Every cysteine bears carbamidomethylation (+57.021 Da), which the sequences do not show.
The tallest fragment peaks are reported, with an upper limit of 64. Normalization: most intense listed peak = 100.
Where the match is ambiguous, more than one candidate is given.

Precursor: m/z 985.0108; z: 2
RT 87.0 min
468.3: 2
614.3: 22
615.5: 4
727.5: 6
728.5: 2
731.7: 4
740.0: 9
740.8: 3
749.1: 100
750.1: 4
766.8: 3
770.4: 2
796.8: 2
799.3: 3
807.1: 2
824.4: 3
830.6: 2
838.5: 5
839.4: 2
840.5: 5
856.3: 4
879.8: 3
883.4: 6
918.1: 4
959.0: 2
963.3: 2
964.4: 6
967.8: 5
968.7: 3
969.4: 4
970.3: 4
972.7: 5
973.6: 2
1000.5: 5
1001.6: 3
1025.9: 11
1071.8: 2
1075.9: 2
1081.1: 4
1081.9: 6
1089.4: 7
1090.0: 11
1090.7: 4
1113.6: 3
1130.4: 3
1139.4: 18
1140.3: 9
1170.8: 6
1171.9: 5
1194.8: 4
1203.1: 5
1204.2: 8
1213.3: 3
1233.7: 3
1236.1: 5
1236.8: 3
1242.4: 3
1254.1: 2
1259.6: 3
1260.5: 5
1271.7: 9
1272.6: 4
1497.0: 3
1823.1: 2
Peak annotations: none made
Proposed peptide: unidentified
Precursor neutral mass: 1968.007 Da

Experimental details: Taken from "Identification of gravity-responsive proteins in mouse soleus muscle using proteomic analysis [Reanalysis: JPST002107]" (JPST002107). Taxon: Mus musculus. The sample: strain: C57BL/6J; material: soleus muscle; treatment: hindlimb unloading. Digestion enzyme: trypsin. MS instrument: LTQ Orbitrap Elite. MS2 resolution: low (0.5 m/z tolerance).